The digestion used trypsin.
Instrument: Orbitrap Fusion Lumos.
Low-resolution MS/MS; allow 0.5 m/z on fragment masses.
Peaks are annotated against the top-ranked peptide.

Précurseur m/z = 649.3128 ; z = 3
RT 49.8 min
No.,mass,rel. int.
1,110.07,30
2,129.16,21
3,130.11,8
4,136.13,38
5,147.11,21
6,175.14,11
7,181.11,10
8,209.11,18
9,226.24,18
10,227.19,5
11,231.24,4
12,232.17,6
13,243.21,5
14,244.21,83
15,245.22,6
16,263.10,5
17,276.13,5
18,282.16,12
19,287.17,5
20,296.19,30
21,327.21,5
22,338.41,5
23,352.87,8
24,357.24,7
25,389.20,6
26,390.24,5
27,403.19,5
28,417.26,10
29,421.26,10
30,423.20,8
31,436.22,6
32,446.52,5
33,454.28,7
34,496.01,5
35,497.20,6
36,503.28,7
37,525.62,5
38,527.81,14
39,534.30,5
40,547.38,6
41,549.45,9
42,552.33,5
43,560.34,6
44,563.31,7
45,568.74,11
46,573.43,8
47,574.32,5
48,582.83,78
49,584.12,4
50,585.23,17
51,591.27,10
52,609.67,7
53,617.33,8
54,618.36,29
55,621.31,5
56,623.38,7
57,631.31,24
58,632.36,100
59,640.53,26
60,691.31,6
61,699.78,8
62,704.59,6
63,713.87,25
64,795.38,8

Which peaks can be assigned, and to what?
  147.11 y1 +K
  244.21 y2 +P
  357.24 y3 +I
  209.11 b2 +HA
  454.28 b5 +SAS
  591.27 b6 +H
  417.26 b8++ +LE
  497.20 b9++ +C[+57.0215]
  582.83 b11++ +GN
  632.36 b12++ +V
  713.87 b13++ +Y
  795.38 b14++ +Y
  129.16 y1-H2O
  226.24 y2-H2O
  503.28 y4-NH3
  436.22 b5-H2O
  181.11 a2
  296.19 b3 or b6++
  110.07 H immonium
  136.13 Y immonium

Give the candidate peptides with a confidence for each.
HASASHLEC[+57.0215]GNVYYIPK (0.99)

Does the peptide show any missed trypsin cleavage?
Missed cleavages: none.

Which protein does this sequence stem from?
Uncharacterized protein (SPN3US_0077, G5DEH0), residues 533 to 549.

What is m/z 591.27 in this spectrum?
m/z 591.27 = b6; the first 6 residues (HASASH), charge 1+.

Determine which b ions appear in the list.
b2, b5, b6, b8, b9, b11, b12, b13 and b14.